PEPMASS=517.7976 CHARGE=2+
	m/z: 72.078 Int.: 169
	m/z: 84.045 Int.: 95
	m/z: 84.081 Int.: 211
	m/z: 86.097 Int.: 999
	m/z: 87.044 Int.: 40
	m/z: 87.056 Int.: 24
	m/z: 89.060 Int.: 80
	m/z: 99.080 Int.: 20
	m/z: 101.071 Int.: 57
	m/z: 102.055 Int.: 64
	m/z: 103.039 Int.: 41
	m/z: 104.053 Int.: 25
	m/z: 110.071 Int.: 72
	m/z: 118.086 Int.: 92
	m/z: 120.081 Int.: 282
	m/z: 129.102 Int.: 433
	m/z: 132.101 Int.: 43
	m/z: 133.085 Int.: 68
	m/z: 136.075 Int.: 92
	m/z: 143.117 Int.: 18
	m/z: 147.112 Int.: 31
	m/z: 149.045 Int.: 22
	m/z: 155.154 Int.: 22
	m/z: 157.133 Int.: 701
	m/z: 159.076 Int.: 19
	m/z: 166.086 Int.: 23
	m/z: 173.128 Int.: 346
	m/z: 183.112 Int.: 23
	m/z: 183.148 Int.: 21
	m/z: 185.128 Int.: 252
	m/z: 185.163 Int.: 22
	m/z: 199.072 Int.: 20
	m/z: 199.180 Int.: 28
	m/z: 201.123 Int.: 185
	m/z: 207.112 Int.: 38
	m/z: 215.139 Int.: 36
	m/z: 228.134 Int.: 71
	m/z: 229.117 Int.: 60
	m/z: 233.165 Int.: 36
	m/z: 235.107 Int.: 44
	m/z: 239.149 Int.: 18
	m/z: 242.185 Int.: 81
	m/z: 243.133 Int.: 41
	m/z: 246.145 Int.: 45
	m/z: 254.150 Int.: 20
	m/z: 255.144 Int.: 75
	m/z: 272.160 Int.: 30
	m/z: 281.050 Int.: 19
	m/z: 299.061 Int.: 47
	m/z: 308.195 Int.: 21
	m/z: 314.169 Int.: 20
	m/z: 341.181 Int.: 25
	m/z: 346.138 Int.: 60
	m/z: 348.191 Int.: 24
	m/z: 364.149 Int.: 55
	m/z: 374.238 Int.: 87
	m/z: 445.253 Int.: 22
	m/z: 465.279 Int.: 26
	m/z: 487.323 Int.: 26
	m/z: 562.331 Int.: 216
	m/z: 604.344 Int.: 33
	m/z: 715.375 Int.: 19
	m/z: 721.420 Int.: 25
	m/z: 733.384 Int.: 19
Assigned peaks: 118.086: y1 +V, 246.145: y2 +Q, 374.238: y3 +K, 487.323: y4 +L, 721.420: y6 +SF, 185.128: b2 +AL, 314.169: b3 +E, 228.134: y2-H2O, 229.117: y2-NH3, 157.133: a2, 207.112: internal SF-CO, 215.139: internal LE-CO, 235.107: internal SF, 242.185: internal LK, 243.133: internal LE, 346.138: internal ESF-H2O, 348.191: internal SFL, 364.149: internal ESF, 84.045: immonium E-H2O, 84.081: immonium K-NH3, 86.097: immonium L/I, 101.071: immonium Q, 102.055: immonium E, 120.081: immonium F
Top candidate: ALESFLKQV, very strong, 98%
Mods: none
Molecular formula: C48H79N11O14
Calculated monoisotopic mass: 1033.5808 Da
Share of listed intensity explained: 58%
Cleavages seen: 6 of 8
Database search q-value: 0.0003
Protein match: DNA-dependent protein kinase catalytic subunit (PRKDC, P78527)
Residues whose order the peaks leave open: A1-L2, S4-F5

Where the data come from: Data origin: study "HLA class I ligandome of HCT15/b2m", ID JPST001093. Source species: Homo sapiens. HLA class I complexes immunoprecipitated from cells with W6/32 antibody; bound peptides eluted and analysed by LC-MS/MS on a Q Exactive. Was there a digestion step? No, the peptides were measured without protease treatment. The instrument in this experiment was Q Exactive.